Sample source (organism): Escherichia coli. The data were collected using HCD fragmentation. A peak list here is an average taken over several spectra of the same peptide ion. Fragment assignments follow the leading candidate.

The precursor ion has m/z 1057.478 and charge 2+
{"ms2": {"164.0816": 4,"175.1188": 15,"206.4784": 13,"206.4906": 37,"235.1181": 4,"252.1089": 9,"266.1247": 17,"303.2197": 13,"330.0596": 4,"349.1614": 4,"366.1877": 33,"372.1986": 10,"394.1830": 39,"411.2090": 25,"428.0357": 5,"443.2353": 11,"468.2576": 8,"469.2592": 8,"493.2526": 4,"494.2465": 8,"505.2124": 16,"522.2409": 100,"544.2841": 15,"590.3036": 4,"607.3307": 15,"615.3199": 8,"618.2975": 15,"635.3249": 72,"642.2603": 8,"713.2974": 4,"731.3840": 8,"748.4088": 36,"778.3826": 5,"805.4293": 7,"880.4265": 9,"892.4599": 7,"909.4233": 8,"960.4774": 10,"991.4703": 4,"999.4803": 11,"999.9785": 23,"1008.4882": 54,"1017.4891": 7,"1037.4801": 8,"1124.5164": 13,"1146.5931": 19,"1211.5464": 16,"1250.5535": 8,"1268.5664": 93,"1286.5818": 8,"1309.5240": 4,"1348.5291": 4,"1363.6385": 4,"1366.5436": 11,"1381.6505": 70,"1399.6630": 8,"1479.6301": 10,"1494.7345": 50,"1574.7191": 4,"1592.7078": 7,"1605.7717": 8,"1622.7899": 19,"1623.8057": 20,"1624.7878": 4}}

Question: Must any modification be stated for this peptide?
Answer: Affirmative: phosphorylation on S18.

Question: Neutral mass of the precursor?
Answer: Take the m/z, subtract 1.00728, multiply what remains by 2, and you get 2112.941 Da.

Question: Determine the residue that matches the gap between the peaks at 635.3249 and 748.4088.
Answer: Observed 113.0839, residue mass 113.0841, matched to leucine or isoleucine (L/I).

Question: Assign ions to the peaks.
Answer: y1 +R 175.1188, y5 642.2603, y6 +A 713.2974, y11 1309.5240, y12 +G 1366.5436, y13 +I 1479.6301, y14 +I 1592.7078, b4 394.1830, b5 +Q 522.2409, b6 +I 635.3249, b7 +I 748.4088, b8 +G 805.4293, b9 +S 892.4599, y3-H3PO4 372.1986, y4-H3PO4 443.2353, y5-H3PO4 544.2841, y6-H3PO4 615.3199, y7-H3PO4 778.3826, y8-H3PO4 909.4233, y9-H3PO4 1037.4801, y10-H3PO4 1124.5164, y11-H3PO4 1211.5464, y12-H3PO4 1268.5664, y12-H2O 1348.5291, y13-H3PO4 1381.6505, y14-H3PO4 1494.7345, y15-H3PO4 1622.7899, y16-H3PO4²⁺ 880.4265, b5-NH3 505.2124, b6-NH3 618.2975, b7-NH3 731.3840, a4 366.1877, a5 494.2465, a6 607.3307, precursor-H3PO4²⁺ 1008.4882, internal NH 252.1089, internal HQ 266.1247, internal NHQI 493.2526, y15-H3PO4 isotope 1623.8057, y15-H3PO4 2nd isotope 1624.7878

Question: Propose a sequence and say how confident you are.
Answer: AANHQIIGSSQMYATAQS(+79.97)R
Match confidence: probable, 95%
Other candidates: none